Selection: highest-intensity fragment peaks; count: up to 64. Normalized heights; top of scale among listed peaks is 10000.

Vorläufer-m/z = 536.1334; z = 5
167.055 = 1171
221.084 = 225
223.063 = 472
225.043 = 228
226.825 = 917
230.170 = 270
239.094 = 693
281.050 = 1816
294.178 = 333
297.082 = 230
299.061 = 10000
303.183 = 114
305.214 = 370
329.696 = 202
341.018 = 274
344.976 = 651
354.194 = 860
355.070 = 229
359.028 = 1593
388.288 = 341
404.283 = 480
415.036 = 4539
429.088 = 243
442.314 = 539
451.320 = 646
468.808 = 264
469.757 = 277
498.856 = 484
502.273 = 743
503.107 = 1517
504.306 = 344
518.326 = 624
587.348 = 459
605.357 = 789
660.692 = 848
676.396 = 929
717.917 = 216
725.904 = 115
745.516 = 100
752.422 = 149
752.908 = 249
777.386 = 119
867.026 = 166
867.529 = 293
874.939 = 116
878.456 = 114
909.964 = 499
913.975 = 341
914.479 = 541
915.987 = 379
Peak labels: [(451.320, "y1 +K[TMTpro]"), (442.314, "y2(2+) +K[TMTpro]"), (498.856, "y3(2+) +I"), (404.283, "b1 +[TMTpro]-V"), (518.326, "b2 +N"), (605.357, "b3 +S"), (676.396, "b4 +A"), (587.348, "b3-H2O"), (305.214, "whole tag")]
Suggested sequence: [TMTpro]-VNSALSK[TMTpro]DEQIK[TMTpro]K[TMTpro]
How sure: high
Modifications: a TMTpro tag on the N-terminus, a TMTpro tag on K7, a TMTpro tag on K12 and a TMTpro tag on K13
Molecular formula: C94[13C]28H210N22[15N]8O34
Calculated mass: 2675.6328 Da
Precursor mass error: -0.8 ppm
Share of listed intensity explained: 14%
Backbone bonds with an ion: 7 of 12
Order not fixed by the main ion series: L5-Q10

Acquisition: Enzyme: trypsin. The mass spectrometer was Orbitrap Fusion Lumos.